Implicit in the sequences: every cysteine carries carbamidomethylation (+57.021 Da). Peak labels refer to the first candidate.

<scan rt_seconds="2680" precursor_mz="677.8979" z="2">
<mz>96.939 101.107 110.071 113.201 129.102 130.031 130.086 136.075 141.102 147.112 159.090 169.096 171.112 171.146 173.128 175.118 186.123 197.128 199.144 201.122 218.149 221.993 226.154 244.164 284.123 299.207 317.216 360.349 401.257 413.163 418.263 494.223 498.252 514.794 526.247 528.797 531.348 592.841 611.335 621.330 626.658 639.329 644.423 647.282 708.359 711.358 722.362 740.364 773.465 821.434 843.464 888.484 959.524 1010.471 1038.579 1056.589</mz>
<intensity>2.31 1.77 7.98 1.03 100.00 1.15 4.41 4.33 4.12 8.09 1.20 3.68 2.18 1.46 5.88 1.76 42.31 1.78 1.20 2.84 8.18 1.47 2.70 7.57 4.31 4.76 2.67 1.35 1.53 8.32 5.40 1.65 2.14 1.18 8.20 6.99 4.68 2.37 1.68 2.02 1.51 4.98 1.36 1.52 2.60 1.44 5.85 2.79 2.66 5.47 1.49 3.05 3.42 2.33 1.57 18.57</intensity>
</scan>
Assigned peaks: imm K at 101.11, y1-H2O+ at 129.10, y1-NH3+ at 130.09, y1+ at 147.11, b2+ at 171.11, y2-NH3+ at 201.12, y2+ at 218.15, internal PAD at 284.12, b3+ at 299.21, y3+ at 317.22, internal PADE at 413.16, y4+ at 418.26, internal PADEI at 526.25, y10++ at 528.80, y5+ at 531.35, y11++ at 592.84, internal PADEIL at 639.33, y6+ at 644.42, b7+ at 711.36, y7+ at 773.47, y9+ at 959.52, b10+ at 1038.58, y10+ at 1056.59
Candidate: LGKPADEILTVAK - 99%
PTMs: none
Error: -4.1 ppm
Explained intensity: 62%
Protein's organism: Nitrospira moscoviensis
Neutral mass: 1353.781 Da
Order taken from the database: L1-G2, A5-D6

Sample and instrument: Sample origin: Nitrospira moscoviensis. Conditions of this sample: run type: fraction series; strain: M-1; genome: NZ_CP011801.1; material: cells; medium: NOB mineral salts medium with nitrite; setting: membrane bioreactor, steady state; extract: soluble protein fraction, high pH reversed-phase fractionated; fraction: high pH fraction 4. The proteins had been digested by trypsin. Spectra from Q Exactive.